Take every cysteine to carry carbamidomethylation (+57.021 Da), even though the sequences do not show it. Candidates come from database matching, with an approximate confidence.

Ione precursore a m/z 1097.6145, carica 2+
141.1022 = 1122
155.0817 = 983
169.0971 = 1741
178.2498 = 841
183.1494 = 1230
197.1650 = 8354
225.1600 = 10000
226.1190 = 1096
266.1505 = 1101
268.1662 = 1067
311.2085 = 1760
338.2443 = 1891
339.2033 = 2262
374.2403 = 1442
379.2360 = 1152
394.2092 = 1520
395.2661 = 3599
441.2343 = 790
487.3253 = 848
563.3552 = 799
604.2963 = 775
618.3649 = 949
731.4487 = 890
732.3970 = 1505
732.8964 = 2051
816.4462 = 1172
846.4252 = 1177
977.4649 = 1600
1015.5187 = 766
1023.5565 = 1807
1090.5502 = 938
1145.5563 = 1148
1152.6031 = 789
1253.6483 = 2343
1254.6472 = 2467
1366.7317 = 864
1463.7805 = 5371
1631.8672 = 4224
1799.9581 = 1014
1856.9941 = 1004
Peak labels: y(4) 374.2403 | y(5) 487.3253 | y(6) 618.3649 | y(9) 1023.5565 | y(10) 1152.6031 | y(11) 1253.6483 | y(12) 1366.7317 | y(13)(2+) 732.3970 | y(15) 1631.8672 | y(15)(2+) 816.4462 | y(17) 1799.9581 | y(18) 1856.9941 | b(2) 225.1600 | b(3) 338.2443 | b(4) 395.2661 | b(6) 563.3552 | b(8) 731.4487 | b(14) 1463.7805 | a(2) 197.1650 | int. PA-CO 141.1022 | int. GP 155.0817 | int. PA 169.0971 | int. GPA 226.1190 | int. PAP 266.1505 | int. IGP 268.1662 | int. IGPA 339.2033 | int. PAPI 379.2360 | int. PITE 441.2343 | int. PITEY 604.2963 | y(13)(2+)+i 732.8964 | y(11)+i 1254.6472
Candidates, best first: {"[Delta:H(2)C(2)]-VVIGPAPAPITEYELMIAGVK": "high"}
Mods: an acetaldehyde adduct on the N-terminus; Calculated monoisotopic mass: 2193.2119 Da; Backbone bonds with an ion: 13 of 20

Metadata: The origin of the sample is Prevotella intermedia ATCC 25611 = DSM 20706. Digestion enzyme: trypsin. MS instrument: Orbitrap Fusion Lumos.